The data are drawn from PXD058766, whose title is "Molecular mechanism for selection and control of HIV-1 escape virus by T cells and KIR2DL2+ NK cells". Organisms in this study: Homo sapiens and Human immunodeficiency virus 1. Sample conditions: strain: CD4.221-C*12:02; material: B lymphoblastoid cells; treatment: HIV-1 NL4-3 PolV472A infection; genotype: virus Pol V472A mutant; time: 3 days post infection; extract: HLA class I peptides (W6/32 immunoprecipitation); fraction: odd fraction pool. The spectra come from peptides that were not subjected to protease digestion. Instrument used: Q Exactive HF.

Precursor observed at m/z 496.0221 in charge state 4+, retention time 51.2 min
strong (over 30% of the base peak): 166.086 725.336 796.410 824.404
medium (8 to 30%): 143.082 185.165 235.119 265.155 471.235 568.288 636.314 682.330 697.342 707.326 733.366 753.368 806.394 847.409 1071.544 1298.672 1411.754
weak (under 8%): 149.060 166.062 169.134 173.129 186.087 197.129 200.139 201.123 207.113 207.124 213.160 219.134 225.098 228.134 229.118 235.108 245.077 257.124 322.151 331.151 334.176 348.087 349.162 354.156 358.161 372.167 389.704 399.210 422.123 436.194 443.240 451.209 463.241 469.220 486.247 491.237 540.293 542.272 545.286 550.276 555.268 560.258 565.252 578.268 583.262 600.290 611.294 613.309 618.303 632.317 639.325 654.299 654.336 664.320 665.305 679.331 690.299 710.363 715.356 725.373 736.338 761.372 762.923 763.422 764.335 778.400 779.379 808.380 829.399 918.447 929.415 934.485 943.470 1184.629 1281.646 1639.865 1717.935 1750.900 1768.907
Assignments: 934.485 y9 | 1071.544 y10 +H | 1184.629 y11 +I | 1298.672 y12 +N | 1411.754 y13 +I | 762.923 y14^2+ +L | 1639.865 y15 +D | 1768.907 y16 +E | 213.160 b2 +IV | 1281.646 y12-NH3 | 1750.900 y16-H2O | 185.165 a2 | 763.422 y14^2+ iso1
Peptide call: IVEDLINIHFQRAKNGGG 0.90
Monoisotopic mass: 1980.0541 Da
Error: +2.6 ppm
Bonds covered: 8 of 17
Protein match: N-myc-interactor (NMI, Q13287)
Protein's organism: Homo sapiens
Neutral mass: 1980.059 Da
Stretches of unproven order: I1-V2, F10-G18